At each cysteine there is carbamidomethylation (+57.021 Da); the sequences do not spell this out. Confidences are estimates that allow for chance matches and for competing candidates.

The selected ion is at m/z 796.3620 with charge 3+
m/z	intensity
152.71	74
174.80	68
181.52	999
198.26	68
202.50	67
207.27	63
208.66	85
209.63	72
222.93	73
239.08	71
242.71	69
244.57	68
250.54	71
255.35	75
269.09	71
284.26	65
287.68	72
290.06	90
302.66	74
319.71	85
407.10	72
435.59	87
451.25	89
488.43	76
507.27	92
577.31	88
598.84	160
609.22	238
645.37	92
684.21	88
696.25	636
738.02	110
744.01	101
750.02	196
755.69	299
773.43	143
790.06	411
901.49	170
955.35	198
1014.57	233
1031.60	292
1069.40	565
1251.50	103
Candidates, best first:
* FVPGAADDDDEEPAGQTQLQAGR (weak, 60%)
* something unlisted (weak, 40%)
Observed mass: 2386.064 Da
Assignments:
- y8(2+), 451.25
- y7, 773.43
- y8, 901.49

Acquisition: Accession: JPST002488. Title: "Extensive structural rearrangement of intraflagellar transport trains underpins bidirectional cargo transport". Origin (species): Chlamydomonas reinhardtii. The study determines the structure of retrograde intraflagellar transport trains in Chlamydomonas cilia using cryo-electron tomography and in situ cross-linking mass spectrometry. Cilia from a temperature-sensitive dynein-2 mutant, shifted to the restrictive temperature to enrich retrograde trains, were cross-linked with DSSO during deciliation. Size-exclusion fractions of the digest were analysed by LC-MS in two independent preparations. The sample: strain: CC-4422 (dhc1b-3, mt+); genotype: dhc1b-3 temperature-sensitive dynein-2 heavy chain mutant; material: cilia; treatment: 34 °C for 10 hours, in situ DSSO cross-linking; medium: Tris-acetate-phosphate (TAP); extract: DSSO cross-linked peptides, size exclusion chromatography fraction; fraction: SEC C4. The protease here was trypsin. Tandem mass spectra were obtained on Orbitrap Eclipse.